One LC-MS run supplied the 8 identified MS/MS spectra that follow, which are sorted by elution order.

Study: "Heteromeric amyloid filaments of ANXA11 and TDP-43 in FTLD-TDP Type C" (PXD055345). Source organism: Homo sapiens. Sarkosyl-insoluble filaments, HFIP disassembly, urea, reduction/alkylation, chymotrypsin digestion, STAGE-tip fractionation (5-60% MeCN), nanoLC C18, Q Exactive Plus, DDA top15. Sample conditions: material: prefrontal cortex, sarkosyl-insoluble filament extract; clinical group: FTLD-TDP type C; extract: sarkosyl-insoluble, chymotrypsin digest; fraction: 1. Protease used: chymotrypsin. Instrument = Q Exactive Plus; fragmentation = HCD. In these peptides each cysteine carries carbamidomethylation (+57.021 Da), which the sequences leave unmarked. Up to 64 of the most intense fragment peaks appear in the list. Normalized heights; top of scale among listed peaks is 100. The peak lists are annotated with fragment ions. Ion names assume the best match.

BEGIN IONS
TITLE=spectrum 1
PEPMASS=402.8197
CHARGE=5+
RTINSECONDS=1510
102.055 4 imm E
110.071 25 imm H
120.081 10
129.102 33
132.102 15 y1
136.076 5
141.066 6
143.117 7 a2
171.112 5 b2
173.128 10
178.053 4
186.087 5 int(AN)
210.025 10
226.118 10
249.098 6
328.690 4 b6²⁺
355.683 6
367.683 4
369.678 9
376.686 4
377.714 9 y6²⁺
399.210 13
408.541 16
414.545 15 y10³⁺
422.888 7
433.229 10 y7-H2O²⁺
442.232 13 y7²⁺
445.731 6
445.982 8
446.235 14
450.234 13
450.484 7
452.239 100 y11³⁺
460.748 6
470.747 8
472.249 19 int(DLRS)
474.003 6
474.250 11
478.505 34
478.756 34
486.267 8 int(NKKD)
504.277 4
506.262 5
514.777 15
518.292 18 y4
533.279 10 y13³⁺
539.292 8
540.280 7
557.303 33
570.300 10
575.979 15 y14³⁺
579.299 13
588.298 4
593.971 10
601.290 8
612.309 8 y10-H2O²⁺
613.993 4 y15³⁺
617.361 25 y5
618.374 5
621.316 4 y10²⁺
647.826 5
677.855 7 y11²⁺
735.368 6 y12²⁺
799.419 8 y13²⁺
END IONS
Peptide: VANKKDLRSDEHVRTEL
Confidence: very high

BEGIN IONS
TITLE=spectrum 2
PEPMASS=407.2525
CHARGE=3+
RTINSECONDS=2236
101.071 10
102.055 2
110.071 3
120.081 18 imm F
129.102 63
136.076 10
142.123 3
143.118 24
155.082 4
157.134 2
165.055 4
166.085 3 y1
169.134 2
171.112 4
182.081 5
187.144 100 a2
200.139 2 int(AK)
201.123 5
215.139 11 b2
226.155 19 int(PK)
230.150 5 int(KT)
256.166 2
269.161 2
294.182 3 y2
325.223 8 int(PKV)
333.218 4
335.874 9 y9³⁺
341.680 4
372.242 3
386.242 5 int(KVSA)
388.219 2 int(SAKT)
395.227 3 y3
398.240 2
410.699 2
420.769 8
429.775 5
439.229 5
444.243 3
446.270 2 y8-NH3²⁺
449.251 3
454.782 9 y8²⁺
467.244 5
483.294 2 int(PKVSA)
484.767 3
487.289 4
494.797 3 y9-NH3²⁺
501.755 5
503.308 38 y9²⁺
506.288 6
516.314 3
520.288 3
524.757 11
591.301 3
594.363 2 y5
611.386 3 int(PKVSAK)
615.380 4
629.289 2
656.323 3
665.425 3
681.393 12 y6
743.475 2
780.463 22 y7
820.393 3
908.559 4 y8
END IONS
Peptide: TLPKVSAKTKF
Confidence: very high

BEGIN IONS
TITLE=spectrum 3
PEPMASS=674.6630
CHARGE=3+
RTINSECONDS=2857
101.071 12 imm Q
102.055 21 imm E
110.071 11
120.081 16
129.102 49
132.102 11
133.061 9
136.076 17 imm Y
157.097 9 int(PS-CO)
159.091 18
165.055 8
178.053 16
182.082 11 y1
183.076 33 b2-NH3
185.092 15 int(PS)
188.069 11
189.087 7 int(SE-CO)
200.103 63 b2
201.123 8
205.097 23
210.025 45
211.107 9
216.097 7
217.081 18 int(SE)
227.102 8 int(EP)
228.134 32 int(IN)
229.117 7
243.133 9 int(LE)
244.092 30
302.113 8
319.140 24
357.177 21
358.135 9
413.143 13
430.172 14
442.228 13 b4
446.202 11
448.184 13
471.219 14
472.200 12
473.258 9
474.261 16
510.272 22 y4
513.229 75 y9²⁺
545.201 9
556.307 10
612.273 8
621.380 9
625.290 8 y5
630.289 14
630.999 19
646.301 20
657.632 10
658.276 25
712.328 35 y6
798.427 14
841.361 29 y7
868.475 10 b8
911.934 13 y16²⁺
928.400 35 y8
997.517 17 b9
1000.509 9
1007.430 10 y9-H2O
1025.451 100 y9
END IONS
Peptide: AQLEKINAEPSESDTARY
Confidence: very high

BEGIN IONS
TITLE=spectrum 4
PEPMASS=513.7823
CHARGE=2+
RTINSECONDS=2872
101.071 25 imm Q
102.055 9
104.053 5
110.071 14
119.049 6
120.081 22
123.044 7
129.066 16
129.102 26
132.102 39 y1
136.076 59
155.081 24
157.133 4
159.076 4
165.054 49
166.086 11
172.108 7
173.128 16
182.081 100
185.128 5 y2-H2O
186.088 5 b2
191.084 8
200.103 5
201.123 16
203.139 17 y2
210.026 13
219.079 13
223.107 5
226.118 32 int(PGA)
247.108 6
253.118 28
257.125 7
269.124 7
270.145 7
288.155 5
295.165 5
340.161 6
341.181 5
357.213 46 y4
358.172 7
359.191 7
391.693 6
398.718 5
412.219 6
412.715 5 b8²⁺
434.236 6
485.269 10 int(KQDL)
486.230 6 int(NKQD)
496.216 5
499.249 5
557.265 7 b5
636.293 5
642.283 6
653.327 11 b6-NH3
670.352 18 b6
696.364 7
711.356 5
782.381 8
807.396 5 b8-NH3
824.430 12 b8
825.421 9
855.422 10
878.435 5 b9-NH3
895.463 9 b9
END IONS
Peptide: ANKQDLPGAL
Confidence: very high

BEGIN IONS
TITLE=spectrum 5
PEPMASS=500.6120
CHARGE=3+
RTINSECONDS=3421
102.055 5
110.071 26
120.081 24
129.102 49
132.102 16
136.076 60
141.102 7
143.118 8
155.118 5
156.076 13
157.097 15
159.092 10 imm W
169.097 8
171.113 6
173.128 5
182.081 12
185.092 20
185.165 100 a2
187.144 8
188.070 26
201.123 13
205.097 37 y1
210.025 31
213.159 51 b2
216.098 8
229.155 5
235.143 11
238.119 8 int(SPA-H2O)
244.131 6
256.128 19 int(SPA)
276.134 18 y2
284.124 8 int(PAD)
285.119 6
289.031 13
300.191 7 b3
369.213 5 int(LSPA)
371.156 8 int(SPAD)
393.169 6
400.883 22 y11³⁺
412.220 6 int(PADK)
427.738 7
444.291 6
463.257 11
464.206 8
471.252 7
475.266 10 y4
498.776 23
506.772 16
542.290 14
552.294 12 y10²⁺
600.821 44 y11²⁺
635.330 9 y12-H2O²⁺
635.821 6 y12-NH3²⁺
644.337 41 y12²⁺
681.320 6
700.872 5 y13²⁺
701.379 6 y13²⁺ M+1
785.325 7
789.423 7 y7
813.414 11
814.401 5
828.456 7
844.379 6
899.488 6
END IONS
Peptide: VLSPADKTNVKAAW
Confidence: very high

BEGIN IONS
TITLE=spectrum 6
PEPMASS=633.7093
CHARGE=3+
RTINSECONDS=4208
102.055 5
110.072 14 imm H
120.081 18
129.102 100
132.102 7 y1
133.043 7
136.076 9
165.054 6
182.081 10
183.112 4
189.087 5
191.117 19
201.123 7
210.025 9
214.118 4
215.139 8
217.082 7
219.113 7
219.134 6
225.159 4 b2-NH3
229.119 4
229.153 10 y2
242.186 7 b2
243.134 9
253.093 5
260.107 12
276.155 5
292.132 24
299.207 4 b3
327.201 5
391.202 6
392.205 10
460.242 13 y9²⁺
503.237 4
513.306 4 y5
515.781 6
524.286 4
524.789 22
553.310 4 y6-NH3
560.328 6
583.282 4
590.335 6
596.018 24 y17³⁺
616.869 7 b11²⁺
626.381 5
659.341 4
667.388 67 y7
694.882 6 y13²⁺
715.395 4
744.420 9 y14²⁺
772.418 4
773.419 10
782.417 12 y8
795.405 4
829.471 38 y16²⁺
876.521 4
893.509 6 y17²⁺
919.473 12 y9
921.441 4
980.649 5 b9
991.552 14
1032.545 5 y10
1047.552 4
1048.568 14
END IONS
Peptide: IKGIVKDIIHDPGRGAPL
Confidence: very high

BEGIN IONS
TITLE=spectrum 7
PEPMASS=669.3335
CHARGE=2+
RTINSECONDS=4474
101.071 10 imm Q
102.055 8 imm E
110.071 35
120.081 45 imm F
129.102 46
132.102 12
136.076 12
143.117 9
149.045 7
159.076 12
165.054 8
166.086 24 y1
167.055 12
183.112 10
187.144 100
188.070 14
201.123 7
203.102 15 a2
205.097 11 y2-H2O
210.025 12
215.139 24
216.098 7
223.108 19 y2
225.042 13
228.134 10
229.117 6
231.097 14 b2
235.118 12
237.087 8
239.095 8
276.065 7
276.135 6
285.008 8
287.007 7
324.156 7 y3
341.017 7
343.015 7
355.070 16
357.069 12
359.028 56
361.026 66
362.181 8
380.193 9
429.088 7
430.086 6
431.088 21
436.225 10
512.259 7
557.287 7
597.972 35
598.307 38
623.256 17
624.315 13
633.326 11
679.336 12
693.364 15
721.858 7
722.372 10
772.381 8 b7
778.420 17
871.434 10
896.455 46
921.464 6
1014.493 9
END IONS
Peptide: TEGQKLDIETGF
Confidence: high

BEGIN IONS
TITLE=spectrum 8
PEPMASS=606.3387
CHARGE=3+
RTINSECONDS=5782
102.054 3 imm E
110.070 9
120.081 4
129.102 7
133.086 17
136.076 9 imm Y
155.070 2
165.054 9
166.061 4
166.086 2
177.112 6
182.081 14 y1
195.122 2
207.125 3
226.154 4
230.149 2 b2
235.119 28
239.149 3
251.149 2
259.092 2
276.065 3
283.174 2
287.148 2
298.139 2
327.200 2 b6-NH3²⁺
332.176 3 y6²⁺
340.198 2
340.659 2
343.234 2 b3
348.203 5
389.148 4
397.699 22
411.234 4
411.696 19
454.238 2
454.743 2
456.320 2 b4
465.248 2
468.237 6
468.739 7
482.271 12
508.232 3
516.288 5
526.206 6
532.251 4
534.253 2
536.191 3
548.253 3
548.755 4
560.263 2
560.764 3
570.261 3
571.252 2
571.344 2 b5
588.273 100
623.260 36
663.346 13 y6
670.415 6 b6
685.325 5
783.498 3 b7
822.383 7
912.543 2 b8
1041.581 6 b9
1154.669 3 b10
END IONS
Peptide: TKILDVLEEIPKNAAY
Confidence: high